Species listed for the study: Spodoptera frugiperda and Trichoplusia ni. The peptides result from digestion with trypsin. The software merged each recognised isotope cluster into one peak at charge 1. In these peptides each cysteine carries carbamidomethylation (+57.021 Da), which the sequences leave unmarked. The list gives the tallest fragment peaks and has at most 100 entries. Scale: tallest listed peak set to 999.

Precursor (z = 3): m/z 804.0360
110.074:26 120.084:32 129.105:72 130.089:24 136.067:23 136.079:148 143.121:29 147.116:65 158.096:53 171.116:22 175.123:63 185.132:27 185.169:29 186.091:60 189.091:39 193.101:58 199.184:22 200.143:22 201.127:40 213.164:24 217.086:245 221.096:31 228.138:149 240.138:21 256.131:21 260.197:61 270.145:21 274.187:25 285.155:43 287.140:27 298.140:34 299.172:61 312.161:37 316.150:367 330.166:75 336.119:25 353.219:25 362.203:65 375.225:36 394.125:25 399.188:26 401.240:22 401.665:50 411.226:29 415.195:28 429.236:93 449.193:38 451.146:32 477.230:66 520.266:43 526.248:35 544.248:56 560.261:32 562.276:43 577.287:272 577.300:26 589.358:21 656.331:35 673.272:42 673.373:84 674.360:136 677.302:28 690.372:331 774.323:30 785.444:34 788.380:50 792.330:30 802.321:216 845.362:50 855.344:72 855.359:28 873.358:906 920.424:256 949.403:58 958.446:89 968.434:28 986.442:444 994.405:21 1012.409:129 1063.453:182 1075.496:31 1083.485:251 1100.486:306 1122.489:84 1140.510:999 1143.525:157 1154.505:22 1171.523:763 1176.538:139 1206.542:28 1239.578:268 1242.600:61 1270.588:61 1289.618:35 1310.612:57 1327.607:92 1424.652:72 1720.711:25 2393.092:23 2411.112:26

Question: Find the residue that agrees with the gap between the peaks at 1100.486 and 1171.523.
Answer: The two peaks differ by 71.037; this matches alanine (A), residue mass 71.037.

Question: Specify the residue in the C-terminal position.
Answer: K, lysine.

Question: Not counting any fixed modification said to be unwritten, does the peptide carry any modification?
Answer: Negative.

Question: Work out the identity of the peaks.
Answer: y4 at 520.266 | y5 at 577.287 | y6 at 690.372 | y8 at 920.424 | y9 at 1083.485 | y10 at 1140.510 | y11 at 1239.578 | y12 at 1310.612 | y13 at 1424.652 | b3 at 415.195 | b5 at 673.272 | b6 at 802.321 | b6^2+ at 401.665 | b7 at 873.358 | b8 at 986.442 | b9 at 1100.486 | b10 at 1171.523 | b11 at 1270.588 | b12 at 1327.607 | y5-NH3 at 560.261 | y10-H2O at 1122.489 | b7-H2O at 855.344 | b8-H2O at 968.434 | b10-NH3 at 1154.505 | a6 at 774.323 | a7 at 845.362 | a8 at 958.446 | a10 at 1143.525 | a11 at 1242.600 | NAV internal at 285.155 | ALN internal at 299.172 | GYD internal at 336.119 | YDD internal at 394.125 | GYDD internal at 451.146

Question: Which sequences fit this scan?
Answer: REEEEEALNAVGYDDIGGCRK [99%]

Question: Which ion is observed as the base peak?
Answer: The ion at m/z 1140.510 is y10, corresponding to the last 10 residues (GYDDIGGCRK), charge 1+.

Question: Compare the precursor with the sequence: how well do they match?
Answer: The m/z calculates to 804.0362, so the error is -0.2 ppm.